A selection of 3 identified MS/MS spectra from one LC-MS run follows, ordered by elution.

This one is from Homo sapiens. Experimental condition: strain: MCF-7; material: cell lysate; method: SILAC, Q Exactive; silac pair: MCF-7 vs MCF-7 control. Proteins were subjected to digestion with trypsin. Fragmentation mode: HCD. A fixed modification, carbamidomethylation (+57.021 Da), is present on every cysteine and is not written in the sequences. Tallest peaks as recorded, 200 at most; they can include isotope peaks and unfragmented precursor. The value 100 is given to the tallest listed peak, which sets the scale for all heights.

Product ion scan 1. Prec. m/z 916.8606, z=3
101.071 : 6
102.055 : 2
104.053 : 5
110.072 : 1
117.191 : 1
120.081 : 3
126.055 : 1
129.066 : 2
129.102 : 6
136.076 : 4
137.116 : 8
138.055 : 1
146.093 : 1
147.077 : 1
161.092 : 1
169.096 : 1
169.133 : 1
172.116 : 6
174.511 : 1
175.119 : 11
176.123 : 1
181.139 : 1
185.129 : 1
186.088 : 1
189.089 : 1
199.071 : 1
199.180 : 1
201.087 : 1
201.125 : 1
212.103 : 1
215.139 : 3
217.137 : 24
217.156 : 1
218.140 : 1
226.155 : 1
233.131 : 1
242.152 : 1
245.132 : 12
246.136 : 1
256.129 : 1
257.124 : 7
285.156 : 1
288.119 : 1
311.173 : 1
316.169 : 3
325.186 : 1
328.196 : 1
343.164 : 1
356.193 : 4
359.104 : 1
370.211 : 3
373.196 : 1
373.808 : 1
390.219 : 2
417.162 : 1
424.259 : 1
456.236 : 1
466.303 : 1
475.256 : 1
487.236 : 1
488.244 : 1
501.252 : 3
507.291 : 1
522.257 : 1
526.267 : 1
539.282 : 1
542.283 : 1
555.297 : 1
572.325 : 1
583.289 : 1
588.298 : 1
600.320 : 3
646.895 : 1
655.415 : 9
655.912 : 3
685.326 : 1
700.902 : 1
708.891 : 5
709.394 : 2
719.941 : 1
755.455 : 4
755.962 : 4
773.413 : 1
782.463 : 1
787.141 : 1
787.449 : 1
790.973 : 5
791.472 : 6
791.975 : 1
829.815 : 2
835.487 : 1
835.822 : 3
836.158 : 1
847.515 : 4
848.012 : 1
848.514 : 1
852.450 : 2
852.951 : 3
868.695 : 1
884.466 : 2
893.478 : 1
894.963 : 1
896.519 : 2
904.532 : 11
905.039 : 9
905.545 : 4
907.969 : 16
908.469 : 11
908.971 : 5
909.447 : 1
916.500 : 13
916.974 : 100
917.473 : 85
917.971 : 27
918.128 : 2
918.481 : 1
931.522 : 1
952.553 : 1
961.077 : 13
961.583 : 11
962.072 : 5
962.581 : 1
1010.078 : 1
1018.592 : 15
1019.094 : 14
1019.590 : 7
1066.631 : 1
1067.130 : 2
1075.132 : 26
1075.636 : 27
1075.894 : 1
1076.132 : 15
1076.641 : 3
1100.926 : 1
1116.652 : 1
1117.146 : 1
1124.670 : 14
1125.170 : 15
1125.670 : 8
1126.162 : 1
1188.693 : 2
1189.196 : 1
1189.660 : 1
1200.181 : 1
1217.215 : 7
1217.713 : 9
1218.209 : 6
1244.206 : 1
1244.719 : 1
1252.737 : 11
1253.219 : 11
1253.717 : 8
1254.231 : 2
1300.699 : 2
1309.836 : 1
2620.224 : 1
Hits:
* MIAGQVLDINLAAEPKVNRGKAGVKR (firm)
Annotated peaks: 101.071: immonium Q, 102.055: immonium E, 104.053: immonium M, 129.066: int(AG), 175.119: y1, 176.123: y1 iso1, 185.129: int(IA), 186.088: int(GQ), 201.087: int(AE), 217.137: a2, 218.140: a2 iso1, 226.155: int(PK), 242.152: int(IAG), 245.132: b2, 246.136: b2 iso1, 257.124: int(AGQ), 285.156: int(GQV), 316.169: b3, 343.164: int(DIN), 356.193: int(AGQV), 370.211: int(IAGQ), 373.196: b4, 501.252: b5, 572.325: a6, 583.289: b6-NH3, 600.320: b6, 646.895: y12-NH3²⁺, 655.415: y12²⁺, 655.912: y12²⁺ iso1, 719.941: y13²⁺, 755.455: y14²⁺, 755.962: y14²⁺ iso1, 782.463: y15-NH3²⁺, 790.973: y15²⁺, 791.472: y15²⁺ iso1, 791.975: y15²⁺ iso2, 835.487: y24³⁺, 835.822: y24³⁺ iso1, 836.158: y24³⁺ iso2, 847.515: y16²⁺, 848.012: y16²⁺ iso1, 848.514: y16²⁺ iso2, 904.532: y17²⁺, 905.039: y17²⁺ iso1, 905.545: y17²⁺ iso2, 952.553: y18-NH3²⁺, 961.077: y18²⁺, 961.583: y18²⁺ iso1, 1010.078: y19-NH3²⁺, 1018.592: y19²⁺, 1019.094: y19²⁺ iso1, 1019.590: y19²⁺ iso2, 1066.631: y20-NH3²⁺, 1067.130: y20-NH3²⁺ iso1, 1075.132: y20²⁺, 1075.636: y20²⁺ iso1, 1076.132: y20²⁺ iso2, 1076.641: y20²⁺ iso3, 1124.670: y21²⁺, 1125.170: y21²⁺ iso1, 1125.670: y21²⁺ iso2, 1126.162: y21²⁺ iso3, 1188.693: y22²⁺, 1189.196: y22²⁺ iso1, 1217.215: y23²⁺, 1217.713: y23²⁺ iso1, 1218.209: y23²⁺ iso2, 1244.206: y24-NH3²⁺, 1252.737: y24²⁺, 1309.836: y12

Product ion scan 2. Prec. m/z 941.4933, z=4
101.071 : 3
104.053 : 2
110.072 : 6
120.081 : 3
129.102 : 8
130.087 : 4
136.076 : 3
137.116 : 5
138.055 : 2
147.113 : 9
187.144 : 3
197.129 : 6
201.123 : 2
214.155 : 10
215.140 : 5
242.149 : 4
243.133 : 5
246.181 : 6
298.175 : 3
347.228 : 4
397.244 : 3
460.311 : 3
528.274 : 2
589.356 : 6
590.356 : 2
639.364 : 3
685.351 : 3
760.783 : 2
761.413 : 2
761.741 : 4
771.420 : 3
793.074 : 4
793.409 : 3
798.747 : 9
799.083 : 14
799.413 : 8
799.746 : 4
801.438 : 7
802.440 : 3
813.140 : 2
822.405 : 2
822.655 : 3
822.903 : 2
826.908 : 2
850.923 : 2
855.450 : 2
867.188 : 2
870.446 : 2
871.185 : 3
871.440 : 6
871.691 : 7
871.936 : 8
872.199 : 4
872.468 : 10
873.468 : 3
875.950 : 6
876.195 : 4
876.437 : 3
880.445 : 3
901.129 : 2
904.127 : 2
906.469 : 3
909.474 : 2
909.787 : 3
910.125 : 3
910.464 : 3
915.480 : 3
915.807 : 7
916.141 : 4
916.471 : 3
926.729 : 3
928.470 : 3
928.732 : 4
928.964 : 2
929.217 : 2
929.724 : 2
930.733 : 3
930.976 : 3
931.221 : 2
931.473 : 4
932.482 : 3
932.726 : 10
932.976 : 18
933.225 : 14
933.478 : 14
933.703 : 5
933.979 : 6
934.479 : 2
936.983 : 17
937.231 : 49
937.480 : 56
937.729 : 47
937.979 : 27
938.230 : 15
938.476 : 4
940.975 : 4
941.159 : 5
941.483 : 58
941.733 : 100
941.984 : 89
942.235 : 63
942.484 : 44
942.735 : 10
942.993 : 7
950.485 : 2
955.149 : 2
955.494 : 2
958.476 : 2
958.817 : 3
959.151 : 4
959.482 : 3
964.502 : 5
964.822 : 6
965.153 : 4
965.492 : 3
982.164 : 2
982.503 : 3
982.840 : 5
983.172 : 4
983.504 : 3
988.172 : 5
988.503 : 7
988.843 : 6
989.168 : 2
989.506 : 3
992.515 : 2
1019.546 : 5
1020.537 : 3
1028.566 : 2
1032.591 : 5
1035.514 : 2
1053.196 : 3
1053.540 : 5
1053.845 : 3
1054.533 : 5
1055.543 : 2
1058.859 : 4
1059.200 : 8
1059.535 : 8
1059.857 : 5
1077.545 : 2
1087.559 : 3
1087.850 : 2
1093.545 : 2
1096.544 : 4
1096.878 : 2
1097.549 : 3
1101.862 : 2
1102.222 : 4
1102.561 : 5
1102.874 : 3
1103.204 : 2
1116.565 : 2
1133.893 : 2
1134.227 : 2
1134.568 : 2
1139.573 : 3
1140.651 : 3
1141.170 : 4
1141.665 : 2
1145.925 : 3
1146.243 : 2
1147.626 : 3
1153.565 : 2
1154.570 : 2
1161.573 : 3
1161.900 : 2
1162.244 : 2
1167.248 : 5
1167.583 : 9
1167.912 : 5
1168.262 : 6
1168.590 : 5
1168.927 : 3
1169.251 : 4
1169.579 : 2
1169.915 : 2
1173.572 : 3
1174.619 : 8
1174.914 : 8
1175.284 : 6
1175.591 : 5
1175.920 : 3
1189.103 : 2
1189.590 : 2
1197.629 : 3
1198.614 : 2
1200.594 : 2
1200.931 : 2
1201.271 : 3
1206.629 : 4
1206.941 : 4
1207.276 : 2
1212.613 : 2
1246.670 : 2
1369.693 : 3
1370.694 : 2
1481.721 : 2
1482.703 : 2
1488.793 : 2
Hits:
* QLSSGVSEIRHTADRWRVSLDVNHFAPDELTVK (good)
Annotated peaks: 101.071: a1, 110.072: immonium H, 120.081: immonium F, 129.102: y1-H2O, 130.087: y1-NH3, 147.113: y1, 214.155: a2, 242.149: b2, 246.181: y2, 347.228: y3, 460.311: y4, 589.356: y5, 590.356: y5 iso1, 685.351: y12²⁺, 761.413: y19³⁺, 761.741: y19³⁺ iso1, 798.747: b21³⁺, 799.083: b21³⁺ iso1, 799.413: b21³⁺ iso2, 799.746: b21³⁺ iso3, 801.438: y7, 802.440: y7 iso1, 855.450: y8-NH3, 872.468: y8, 873.468: y8 iso1, 909.474: y32⁴⁺, 915.480: b24³⁺, 915.807: b24³⁺ iso1, 916.141: b24³⁺ iso2, 916.471: b24³⁺ iso3, 936.983: parent-H2O⁴⁺, 937.231: parent-NH3⁴⁺, 937.480: parent-NH3⁴⁺ iso1, 937.729: parent-NH3⁴⁺ iso2, 937.979: parent-NH3⁴⁺ iso3, 941.483: parent⁴⁺, 941.733: parent⁴⁺ iso1, 941.984: parent⁴⁺ iso2, 942.235: parent⁴⁺ iso3, 964.502: b25³⁺, 988.172: b26³⁺, 988.503: b26³⁺ iso1, 988.843: b26³⁺ iso2, 992.515: y25³⁺, 1019.546: y9, 1020.537: b27³⁺, 1054.533: y18-H2O²⁺, 1058.859: b28³⁺, 1059.200: b28³⁺ iso1, 1059.535: b28³⁺ iso2, 1101.862: b29³⁺, 1116.565: y29³⁺, 1139.573: b30³⁺, 1174.619: y31³⁺, 1189.103: b21-NH3²⁺, 1197.629: b21²⁺, 1369.693: y12, 1370.694: y12 iso1, 1481.721: b14

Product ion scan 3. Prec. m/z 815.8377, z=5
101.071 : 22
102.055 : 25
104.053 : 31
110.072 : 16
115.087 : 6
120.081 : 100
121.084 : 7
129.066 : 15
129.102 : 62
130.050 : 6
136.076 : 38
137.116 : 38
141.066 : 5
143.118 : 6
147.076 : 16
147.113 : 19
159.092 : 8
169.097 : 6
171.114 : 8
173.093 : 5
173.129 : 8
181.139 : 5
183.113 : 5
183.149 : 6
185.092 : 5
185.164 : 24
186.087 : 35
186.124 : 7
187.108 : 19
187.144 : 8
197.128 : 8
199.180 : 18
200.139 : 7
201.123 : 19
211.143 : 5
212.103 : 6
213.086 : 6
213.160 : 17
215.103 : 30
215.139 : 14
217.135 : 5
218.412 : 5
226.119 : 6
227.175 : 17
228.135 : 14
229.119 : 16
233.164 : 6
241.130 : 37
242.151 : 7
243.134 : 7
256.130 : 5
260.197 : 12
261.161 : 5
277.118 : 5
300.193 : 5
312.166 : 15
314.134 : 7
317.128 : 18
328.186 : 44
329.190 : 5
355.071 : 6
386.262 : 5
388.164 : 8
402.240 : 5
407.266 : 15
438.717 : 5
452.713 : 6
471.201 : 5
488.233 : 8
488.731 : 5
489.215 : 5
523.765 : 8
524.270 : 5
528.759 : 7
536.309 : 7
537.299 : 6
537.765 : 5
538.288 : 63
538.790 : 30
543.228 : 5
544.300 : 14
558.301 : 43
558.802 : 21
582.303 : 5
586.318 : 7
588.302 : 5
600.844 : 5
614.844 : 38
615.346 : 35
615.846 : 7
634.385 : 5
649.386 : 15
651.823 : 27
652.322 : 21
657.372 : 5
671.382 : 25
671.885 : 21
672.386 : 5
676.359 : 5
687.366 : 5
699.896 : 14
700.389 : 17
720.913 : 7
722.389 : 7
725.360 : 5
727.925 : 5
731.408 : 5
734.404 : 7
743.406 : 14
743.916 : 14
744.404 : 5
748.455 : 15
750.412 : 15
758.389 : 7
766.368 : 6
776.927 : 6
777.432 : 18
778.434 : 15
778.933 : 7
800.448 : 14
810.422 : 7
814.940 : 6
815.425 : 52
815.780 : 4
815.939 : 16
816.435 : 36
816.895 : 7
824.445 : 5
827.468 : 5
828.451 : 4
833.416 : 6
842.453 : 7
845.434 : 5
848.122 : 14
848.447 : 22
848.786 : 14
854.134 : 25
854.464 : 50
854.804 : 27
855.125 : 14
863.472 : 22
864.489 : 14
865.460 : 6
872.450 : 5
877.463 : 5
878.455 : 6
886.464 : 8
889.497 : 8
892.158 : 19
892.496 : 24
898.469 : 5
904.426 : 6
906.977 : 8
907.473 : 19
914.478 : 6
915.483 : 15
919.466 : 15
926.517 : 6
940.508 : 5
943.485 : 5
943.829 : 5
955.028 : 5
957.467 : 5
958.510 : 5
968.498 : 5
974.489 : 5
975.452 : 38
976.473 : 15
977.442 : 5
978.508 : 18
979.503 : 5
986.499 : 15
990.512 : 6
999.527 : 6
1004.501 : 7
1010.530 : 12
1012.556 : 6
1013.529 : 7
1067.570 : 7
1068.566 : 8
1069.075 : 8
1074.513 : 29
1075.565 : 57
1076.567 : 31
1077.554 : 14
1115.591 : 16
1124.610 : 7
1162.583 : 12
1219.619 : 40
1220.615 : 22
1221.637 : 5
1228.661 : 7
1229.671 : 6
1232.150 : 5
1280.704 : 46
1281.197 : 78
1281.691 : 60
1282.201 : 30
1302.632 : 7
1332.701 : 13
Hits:
* AGGMATTGKEAVLDVIPTDIHQRAPVILGSPDDVLEFLK selected as M+1 (good)
Annotated peaks: 101.071: a2, 102.055: immonium E, 104.053: immonium M, 110.072: immonium H, 120.081: immonium F, 121.084: immonium F iso1, 129.066: b2, 129.102: y1-H2O, 143.118: int(AV-CO), 147.113: y1, 169.097: int(AP), 171.114: int(AV), 173.093: int(AT), 183.149: int(IP-CO), 185.092: int(SP), 185.164: int(VL-CO), 186.087: b3, 186.124: int(GK), 187.108: int(DV-CO), 197.128: int(PV), 199.180: int(IL-CO), 201.123: int(LD-CO), 211.143: int(IP), 213.086: int(PD), 213.160: int(VL), 215.103: int(DV), 215.139: int(LE-CO), 227.175: int(IL), 229.119: int(LD), 233.164: int(FL-CO), 243.134: int(LE), 260.197: y2, 261.161: int(FL), 277.118: int(EF), 314.134: int(PTD), 317.128: b4, 328.186: int(VLD), 329.190: int(VLD) iso1, 388.164: b5, 407.266: y3, 452.713: b10²⁺, 471.201: b6-H2O, 488.233: b11²⁺, 488.731: b11²⁺ iso1, 489.215: b6, 528.759: b12-H2O²⁺, 536.309: y4, 537.765: b12²⁺, 538.288: y9²⁺, 538.790: y9²⁺ iso1, 649.386: y5, 651.823: b14²⁺, 652.322: b14²⁺ iso1, 748.455: y6, 854.134: y23³⁺, 854.464: y23³⁺ iso1, 854.804: y23³⁺ iso2, 863.472: y7, 904.426: b10, 914.478: b19²⁺, 926.517: y17-NH3²⁺, 975.452: b11, 978.508: y8, 979.503: y8 iso1, 1067.570: y19²⁺, 1074.513: b12, 1075.565: y9, 1076.567: y9 iso1, 1162.583: y10, 1219.619: y11, 1220.615: y11 iso1, 1232.150: y22²⁺, 1280.704: y23²⁺, 1281.197: y23²⁺ iso1, 1281.691: y23²⁺ iso2, 1282.201: y23²⁺ iso3, 1302.632: b14, 1332.701: y12